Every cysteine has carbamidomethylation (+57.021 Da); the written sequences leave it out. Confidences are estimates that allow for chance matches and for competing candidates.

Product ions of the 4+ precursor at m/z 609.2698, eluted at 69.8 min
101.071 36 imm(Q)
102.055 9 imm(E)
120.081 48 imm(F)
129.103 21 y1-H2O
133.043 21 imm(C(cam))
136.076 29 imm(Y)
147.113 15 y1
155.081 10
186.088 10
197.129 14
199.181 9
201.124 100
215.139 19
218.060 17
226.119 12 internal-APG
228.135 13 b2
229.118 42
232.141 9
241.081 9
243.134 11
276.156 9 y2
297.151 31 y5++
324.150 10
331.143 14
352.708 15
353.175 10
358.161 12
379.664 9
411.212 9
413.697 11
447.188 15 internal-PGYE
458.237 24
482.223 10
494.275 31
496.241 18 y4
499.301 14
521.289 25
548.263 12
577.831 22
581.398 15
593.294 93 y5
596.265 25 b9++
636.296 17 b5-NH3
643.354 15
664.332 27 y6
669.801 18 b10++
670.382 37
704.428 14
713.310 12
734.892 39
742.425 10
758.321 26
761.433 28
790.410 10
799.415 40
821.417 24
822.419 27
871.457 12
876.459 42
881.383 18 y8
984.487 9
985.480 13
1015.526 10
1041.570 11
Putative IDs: {"INHCKFDEFFSQGCAPGYEK": "99%"}
PTMs: only the fixed ones | Calculated monoisotopic mass: 2433.0518 Da | Precursor mass error: -0.7 ppm | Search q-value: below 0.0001 | Neutral mass: 2433.050 Da | Order not fixed by the main ion series: I1-N2, H3-F9, S11-Q12, G13-C14, G17-Y18

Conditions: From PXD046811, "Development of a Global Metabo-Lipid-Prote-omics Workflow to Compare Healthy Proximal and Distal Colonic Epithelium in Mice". Organism: Mus musculus. Sample conditions: genotype: wild type; health: healthy. The proteins underwent trypsin digestion. Spectra from Q Exactive HF-X, fragmentation method HCD.